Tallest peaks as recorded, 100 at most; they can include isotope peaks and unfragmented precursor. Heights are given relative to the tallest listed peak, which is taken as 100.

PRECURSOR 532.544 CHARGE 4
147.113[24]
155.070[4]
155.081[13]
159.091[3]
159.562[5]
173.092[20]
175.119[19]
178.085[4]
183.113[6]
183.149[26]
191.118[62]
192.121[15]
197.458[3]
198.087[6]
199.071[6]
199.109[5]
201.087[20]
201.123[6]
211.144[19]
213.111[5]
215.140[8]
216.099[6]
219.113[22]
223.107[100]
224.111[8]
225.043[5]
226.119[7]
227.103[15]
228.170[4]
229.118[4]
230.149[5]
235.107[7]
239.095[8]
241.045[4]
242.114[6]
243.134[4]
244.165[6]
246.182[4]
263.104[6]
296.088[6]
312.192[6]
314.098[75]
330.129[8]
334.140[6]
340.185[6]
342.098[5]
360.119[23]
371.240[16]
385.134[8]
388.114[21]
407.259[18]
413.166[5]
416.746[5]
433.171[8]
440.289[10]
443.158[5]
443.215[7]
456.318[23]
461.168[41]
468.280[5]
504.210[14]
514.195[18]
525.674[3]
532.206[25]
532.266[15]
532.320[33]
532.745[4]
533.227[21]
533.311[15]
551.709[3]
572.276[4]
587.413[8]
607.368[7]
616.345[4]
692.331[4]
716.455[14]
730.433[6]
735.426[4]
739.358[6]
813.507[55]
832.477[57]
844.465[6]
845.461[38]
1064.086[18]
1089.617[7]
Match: AEELVNTAPLTGVPQHVPVR
Chance of being right: 90%
Modifications: none | Chemical formula: C94H155N27O29 | Bonds covered: 9 of 19 | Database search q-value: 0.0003 | Protein's organism: Homo sapiens | Precursor neutral mass: 2126.147 Da
Labelled peaks: 173.092 (a2+), 175.119 (y1+), 201.087 (b2+), 330.129 (b3+), 371.240 (y3+), 416.746 (y7++), 443.215 (b4+), 607.368 (y5+), 735.426 (y6+), 739.358 (b7-H2O+), 832.477 (y7+), 1064.086 (p++), 1089.617 (y10+)

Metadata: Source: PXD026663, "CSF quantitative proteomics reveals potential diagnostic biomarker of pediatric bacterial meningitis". Sample from Homo sapiens. Sample details: material: cerebrospinal fluid. For digestion, trypsin was used. Instrument: Q Exactive. Processing: isotope clusters collapsed and converted to charge 1; other peaks left as measured.